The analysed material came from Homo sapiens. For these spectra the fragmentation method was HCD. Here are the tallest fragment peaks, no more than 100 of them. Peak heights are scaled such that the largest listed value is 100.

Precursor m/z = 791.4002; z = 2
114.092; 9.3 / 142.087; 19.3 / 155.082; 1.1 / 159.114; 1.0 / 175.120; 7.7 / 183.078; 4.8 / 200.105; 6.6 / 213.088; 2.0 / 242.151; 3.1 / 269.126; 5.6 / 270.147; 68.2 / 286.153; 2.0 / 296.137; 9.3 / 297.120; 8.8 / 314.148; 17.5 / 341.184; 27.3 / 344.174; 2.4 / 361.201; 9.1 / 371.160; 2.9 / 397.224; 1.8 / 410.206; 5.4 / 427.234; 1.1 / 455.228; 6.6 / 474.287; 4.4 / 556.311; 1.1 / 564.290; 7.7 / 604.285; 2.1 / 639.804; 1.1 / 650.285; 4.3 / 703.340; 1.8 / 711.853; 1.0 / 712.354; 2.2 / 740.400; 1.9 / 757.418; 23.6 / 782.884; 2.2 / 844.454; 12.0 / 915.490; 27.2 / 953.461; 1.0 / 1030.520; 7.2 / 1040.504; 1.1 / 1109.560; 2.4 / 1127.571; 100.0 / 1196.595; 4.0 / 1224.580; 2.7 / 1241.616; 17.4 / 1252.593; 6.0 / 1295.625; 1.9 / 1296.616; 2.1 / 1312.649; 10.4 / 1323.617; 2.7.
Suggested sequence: [+42.0106]-VQANPDASPWLWR
How sure: 99%
Formula: C73H104N20O20
Calculated mass: 1580.7736 Da
Error: +7.8 ppm
Organism: Homo sapiens
Stretches of unproven order: P9-W10
Peak identities:
114.09 a1
142.09 b1
175.12 y1
200.11 int. QA
213.09 int. PD
242.15 a2
270.15 b2
314.15 int. QAN
341.18 b3
344.17 y2-NH3
361.20 y2
371.16 int. PDAS
397.22 int. PWL
427.23 a4
455.23 b4
474.29 y3
564.29 y9²⁺
650.29 b6-NH3
711.85 y12-H2O²⁺
740.40 y5-NH3
757.42 y5
782.88 parent-NH3²⁺
844.45 y6
915.49 y7
1030.52 y8
1109.56 y9-H2O
1127.57 y9
1224.58 y10-NH3
1241.62 y10
1295.63 y11-NH3
1312.65 y11